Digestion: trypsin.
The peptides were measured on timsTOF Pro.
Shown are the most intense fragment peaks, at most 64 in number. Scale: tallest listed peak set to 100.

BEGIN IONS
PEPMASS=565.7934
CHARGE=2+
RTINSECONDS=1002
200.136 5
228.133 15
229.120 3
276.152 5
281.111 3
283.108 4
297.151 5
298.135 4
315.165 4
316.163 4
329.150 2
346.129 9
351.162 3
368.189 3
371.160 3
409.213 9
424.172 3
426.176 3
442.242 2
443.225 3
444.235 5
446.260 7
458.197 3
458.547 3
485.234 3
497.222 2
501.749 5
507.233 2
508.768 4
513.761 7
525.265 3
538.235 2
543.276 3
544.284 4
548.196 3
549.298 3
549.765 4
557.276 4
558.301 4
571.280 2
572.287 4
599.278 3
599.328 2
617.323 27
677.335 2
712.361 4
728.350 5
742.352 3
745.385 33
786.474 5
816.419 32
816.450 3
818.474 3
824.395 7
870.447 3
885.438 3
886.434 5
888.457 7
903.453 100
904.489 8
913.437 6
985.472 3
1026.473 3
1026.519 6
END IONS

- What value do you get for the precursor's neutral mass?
  1129.572 Da, calculated as (m/z − 1.00728) × 2.

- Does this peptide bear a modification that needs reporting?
  The answer is no.

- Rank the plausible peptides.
  NLSAQGNLGEK
Confidence: 0.99

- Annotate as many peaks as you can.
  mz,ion
276.152,y2
446.260,y4
617.323,y6
745.385,y7
816.419,y8
903.453,y9
508.768,y10^2+
228.133,b2
315.165,b3
571.280,b6
543.276,y5-NH3
728.350,y7-NH3
885.438,y9-H2O
886.434,y9-NH3
443.225,y9-H2O^2+
297.151,b3-H2O
298.135,b3-NH3
368.189,b4-H2O
200.136,a2
557.276,precursor-NH3^2+